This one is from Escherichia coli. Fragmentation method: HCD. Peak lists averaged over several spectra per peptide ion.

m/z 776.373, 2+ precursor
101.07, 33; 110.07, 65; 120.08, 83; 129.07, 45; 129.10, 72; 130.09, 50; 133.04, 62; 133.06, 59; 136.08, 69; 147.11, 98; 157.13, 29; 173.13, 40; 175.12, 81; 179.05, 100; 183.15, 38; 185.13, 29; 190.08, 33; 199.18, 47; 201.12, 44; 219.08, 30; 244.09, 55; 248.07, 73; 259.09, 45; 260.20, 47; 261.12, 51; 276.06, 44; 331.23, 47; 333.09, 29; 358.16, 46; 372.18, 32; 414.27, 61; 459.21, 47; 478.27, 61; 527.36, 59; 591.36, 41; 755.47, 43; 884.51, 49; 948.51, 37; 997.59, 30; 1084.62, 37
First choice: AGN[Deamidated]C[Carbamidomethyl]SLEEVIM[Oxidation]AIK - confident, 99%
Mods: deamidation on N3, carbamidomethylation on C4 and oxidation on M11
Intensity explained: 53%
Bonds covered: 8 of 13
Source protein: 2-isopropylmalate synthase (leuA, P09151)
Taxon: Escherichia coli
Peaks accounted for:
101.07, 33 = a2; 110.07, 65 = ?; 120.08, 83 = ?; 129.07, 45 = b2; 129.10, 72 = y1-18; 130.09, 50 = y1-17; 133.04, 62 = immonium C(cam); 133.06, 59 = ?; 136.08, 69 = ?; 147.11, 98 = y1; 157.13, 29 = ?; 173.13, 40 = ?; 175.12, 81 = ?; 179.05, 100 = ?; 183.15, 38 = ?; 185.13, 29 = ?; 190.08, 33 = ?; 199.18, 47 = ?; 201.12, 44 = ?; 219.08, 30 = ?; 244.09, 55 = b3; 248.07, 73 = ?; 259.09, 45 = ?; 260.20, 47 = y2; 261.12, 51 = ?; 276.06, 44 = ?; 331.23, 47 = y3; 333.09, 29 = internal-GN[Deamidated]C[Carbamidomethyl]; 358.16, 46 = internal-EEV; 372.18, 32 = internal-LEE; 414.27, 61 = y4-64; 459.21, 47 = internal-SLEE; 478.27, 61 = y4; 527.36, 59 = y5-64; 591.36, 41 = y5; 755.47, 43 = y7-64; 884.51, 49 = y8-64; 948.51, 37 = y8; 997.59, 30 = y9-64; 1084.62, 37 = y10-64